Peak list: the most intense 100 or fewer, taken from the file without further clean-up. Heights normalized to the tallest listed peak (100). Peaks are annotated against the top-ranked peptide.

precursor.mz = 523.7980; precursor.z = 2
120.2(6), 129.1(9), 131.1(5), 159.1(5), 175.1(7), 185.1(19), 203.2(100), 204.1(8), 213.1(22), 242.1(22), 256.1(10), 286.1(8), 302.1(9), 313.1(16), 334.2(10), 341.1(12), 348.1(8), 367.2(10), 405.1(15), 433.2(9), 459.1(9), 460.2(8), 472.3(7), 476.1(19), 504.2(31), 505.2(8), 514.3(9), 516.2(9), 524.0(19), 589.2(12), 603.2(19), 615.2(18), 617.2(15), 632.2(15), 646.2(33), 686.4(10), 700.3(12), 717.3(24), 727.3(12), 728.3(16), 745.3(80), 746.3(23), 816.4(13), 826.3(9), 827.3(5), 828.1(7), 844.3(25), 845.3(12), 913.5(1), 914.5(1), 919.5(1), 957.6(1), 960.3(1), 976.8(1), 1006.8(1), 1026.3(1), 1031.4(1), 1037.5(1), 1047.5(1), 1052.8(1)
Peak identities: 185.1: y2-H2O+, 203.2: y2+, 242.1: b2+, 302.1: y3+, 313.1: b3+, 460.2: b4+, 589.2: b5+, 646.2: b6+, 727.3: b7-H2O+, 728.3: b7-NH3+, 745.3: b7+, 746.3: b7+ 13C, 816.4: a8+, 826.3: b8-H2O+, 844.3: b8+, 845.3: b8+ 13C, 957.6: b9+
Top candidate: LQAFEGVVIA (confidence 99%)
PTMs: none
Chemical formula: C49H79N11O14
Calculated monoisotopic mass: 1045.5808 Da
Bond coverage: 8 of 9
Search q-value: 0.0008
Observed mass: 1045.581 Da
Cleavage: one end was not made by the enzyme
Order not fixed by the main ion series: L1-Q2

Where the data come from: Enzyme used for proteolysis: trypsin. Instrument and fragmentation method: Orbitrap Fusion, HCD. MS2 resolution: low (0.5 m/z tolerance).